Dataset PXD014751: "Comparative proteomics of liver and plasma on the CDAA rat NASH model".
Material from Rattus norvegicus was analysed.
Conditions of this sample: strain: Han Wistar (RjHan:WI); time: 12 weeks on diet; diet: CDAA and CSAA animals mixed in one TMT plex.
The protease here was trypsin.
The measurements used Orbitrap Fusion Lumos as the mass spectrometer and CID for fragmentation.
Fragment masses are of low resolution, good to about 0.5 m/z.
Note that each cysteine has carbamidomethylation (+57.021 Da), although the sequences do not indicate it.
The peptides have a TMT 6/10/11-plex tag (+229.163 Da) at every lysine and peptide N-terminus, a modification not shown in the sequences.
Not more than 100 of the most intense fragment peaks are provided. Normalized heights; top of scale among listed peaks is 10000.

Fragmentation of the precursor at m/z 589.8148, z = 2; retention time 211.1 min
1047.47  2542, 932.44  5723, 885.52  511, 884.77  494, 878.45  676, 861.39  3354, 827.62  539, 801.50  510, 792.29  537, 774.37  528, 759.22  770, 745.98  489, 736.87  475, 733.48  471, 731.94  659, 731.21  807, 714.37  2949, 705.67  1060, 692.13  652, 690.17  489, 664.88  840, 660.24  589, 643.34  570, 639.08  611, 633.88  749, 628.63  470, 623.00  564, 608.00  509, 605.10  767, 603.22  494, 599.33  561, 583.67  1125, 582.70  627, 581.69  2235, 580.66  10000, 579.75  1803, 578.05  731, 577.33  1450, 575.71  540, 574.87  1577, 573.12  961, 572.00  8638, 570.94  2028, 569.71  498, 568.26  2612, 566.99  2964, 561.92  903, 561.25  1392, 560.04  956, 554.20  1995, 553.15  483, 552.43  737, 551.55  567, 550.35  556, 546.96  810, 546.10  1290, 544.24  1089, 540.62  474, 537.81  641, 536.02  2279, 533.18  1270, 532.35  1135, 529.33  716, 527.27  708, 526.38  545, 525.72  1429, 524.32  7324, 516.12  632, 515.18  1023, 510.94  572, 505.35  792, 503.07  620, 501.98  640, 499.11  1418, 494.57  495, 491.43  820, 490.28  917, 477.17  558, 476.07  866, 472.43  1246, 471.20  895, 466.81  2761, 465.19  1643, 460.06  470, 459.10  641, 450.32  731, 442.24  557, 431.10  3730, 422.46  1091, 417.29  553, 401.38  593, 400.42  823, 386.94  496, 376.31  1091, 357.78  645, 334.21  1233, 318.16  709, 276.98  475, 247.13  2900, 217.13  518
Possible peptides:
  QLGDAFADL [99%]
Modifications: only the fixed ones
Molecular formula: C50[13C]4H84N11[15N]O17
Calculated monoisotopic mass: 1177.6182 Da
Precursor error: -2.7 ppm
Bonds covered: 6 of 8
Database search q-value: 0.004
Peak assignments:
247.13 y2
318.16 y3
465.19 y4
471.20 b2
580.66 precursor-H2O++
643.34 b4
690.17 y7-H2O
714.37 b5
861.39 b6
932.44 b7
1047.47 b8